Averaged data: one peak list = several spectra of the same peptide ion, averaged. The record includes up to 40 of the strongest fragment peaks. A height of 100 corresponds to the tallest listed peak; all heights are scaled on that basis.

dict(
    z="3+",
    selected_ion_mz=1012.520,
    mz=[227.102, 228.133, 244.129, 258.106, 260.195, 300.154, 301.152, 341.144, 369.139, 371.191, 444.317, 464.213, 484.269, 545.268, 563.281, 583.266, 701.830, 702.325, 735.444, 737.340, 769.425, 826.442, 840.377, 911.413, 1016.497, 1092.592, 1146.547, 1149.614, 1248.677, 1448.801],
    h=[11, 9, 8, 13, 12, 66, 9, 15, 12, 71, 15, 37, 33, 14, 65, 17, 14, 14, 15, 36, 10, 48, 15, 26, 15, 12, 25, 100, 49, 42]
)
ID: YGDKVPEN[Deamidated]LEEQAISLVGEDLYQALIK (likely, 75%); alternatively YGDKVPENLEEQ[Deamidated]AISLVGEDLYQALIK (unlikely, 10%)
The peaks do not settle the modification site.
From protein: UDP-galactopyranose mutase (glf, P37747)
Assignments (top candidate):
  227.102 internal PE
  244.129 internal DK
  258.106 internal EQ
  260.195 y2
  301.152 internal GDK
  444.317 y4
  464.213 b4
  545.268 b5-H2O
  563.281 b5
  702.325 b12++
  735.444 y6
  1092.592 y9
  1149.614 y10
  1248.677 y11
  1448.801 y13

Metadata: Sample: Escherichia coli. Fragmentation method: HCD.